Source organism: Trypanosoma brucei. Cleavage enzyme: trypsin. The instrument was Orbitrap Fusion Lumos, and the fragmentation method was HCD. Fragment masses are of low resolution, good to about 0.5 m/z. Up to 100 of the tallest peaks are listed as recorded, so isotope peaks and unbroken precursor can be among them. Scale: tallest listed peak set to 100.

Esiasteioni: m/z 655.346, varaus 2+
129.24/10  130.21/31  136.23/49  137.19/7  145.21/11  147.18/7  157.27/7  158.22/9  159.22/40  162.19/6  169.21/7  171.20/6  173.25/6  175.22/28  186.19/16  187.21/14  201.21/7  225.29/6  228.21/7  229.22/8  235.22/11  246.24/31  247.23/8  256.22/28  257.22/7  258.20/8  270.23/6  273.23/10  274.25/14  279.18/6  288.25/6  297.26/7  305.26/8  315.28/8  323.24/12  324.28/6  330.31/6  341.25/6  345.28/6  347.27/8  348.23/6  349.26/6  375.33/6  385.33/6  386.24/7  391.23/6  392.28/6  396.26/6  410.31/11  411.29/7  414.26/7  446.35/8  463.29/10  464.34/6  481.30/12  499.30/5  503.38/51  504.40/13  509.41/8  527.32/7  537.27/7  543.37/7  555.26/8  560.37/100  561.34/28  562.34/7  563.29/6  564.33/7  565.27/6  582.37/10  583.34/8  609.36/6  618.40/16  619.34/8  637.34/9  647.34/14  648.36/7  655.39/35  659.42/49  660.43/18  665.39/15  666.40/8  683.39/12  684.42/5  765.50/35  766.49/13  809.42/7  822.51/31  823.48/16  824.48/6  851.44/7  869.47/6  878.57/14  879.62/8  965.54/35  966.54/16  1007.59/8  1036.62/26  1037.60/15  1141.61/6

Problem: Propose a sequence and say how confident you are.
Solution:
  SSVASLFDGVATR (98%)

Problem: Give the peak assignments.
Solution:
mz,ion
347.27,y3
446.35,y4
503.38,y5
618.40,y6
765.50,y7
878.57,y8
965.54,y9
1036.62,y10
274.25,b3
345.28,b4
158.22,y1-NH3
258.20,y2-H2O
330.31,y3-NH3
256.22,b3-H2O
414.26,b5-H2O
527.32,b6-H2O
147.18,a2
246.24,a3
175.22,y1 or b2
504.40,y5 M+1
619.34,y6 M+1
766.49,y7 M+1
879.62,y8 M+1
966.54,y9 M+1
1037.60,y10 M+1

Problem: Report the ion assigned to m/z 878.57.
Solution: Assignment for m/z 878.57: y8, i.e. the last 8 residues (LFDGVATR), charge 1+.

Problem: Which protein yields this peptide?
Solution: Uncharacterized protein (Tb05.45E22.450, Q57Z34), residues 107 to 119.

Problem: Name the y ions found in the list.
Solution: y3, y4, y5, y6, y7, y8, y9 and y10.